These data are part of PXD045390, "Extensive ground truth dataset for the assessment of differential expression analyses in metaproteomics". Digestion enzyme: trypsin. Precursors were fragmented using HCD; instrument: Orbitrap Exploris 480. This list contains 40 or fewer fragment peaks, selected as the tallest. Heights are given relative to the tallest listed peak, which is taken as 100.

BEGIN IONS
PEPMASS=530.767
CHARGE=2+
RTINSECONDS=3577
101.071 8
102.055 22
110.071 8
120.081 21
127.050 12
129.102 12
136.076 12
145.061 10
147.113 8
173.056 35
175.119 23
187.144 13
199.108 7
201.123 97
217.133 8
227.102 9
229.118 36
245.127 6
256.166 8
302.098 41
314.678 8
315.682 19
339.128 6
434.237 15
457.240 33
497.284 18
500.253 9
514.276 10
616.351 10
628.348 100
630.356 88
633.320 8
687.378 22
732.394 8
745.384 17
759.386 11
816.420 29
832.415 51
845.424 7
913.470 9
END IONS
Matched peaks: [(175.119, "y1 +R"), (434.237, "y4 +TTG"), (630.356, "y6 +PV"), (315.682, "y6 2+"), (745.384, "y7 +D"), (832.415, "y8 +S"), (229.118, "b2 +DL"), (201.123, "a2")]
Peptide candidates:
1. DLSDPVTTGR, 99%
Chemical formula: C43H73N13O18 | Calculated monoisotopic mass: 1059.5197 Da | Intensity explained: 39% | Bond coverage: 5 of 9 | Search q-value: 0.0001 | Precursor neutral mass: 1059.519 Da